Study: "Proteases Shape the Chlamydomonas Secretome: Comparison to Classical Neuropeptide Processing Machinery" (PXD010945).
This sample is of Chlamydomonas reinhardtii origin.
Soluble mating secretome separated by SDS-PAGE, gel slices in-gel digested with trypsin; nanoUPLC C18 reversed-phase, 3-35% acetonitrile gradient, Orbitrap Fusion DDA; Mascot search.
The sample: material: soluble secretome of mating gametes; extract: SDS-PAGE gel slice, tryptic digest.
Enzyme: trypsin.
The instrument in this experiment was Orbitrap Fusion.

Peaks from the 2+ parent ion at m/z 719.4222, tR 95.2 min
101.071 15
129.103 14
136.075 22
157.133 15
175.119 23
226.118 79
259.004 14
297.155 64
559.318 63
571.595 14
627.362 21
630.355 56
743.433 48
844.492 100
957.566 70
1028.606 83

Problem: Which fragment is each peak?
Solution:
101.07 imm Q
157.13 a2
175.12 y1
226.12 int PQ
297.16 int PQA
559.32 y5
627.36 y12^2
630.36 y6
743.43 y7
844.49 y8
957.57 y9
1028.61 y10

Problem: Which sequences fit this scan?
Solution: AIPQALTLAPVTSR
Confidence in the match: 99%

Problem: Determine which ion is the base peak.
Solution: The ion y8 gives the peak at m/z 844.492; it corresponds to the last 8 residues (TLAPVTSR), charge 1+.

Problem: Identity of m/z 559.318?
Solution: The m/z 559.318 peak is y5, meaning the last 5 residues (PVTSR), charge 1+.

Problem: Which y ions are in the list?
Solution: y1, y5, y6, y7, y8, y9, y10 and y12.

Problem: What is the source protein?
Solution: RimM N-terminal domain-containing protein (CHLRE_03g191950v5, A0A2K3DYE1), residues 155 to 168.